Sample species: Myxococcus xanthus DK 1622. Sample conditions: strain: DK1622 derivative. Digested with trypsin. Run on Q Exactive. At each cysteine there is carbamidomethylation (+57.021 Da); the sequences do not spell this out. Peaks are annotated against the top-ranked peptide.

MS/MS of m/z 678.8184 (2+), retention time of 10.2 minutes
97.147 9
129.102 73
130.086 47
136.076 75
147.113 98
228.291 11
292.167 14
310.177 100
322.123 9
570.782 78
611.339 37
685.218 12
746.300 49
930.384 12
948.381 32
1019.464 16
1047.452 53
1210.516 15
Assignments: 147.113: y1 | 310.177: y2 | 611.339: y5 | 570.782: y9++ | 746.300: b6 | 948.381: b8 | 1047.452: b9 | 1210.516: b10 | 129.102: y1-H2O | 130.086: y1-NH3 | 292.167: y2-H2O | 930.384: b8-H2O | 1019.464: a9 | 136.076: Y immonium
Top candidate: TDEREDTTVYK
Reliability: very high, 99%
Monoisotopic mass: 1355.6205 Da | Precursor mass error: +1.3 ppm | Bond coverage: 5 of 10 | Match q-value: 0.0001 | Neutral mass: 1355.622 Da | Order not shown by the fragments: T1-D2, E3-D6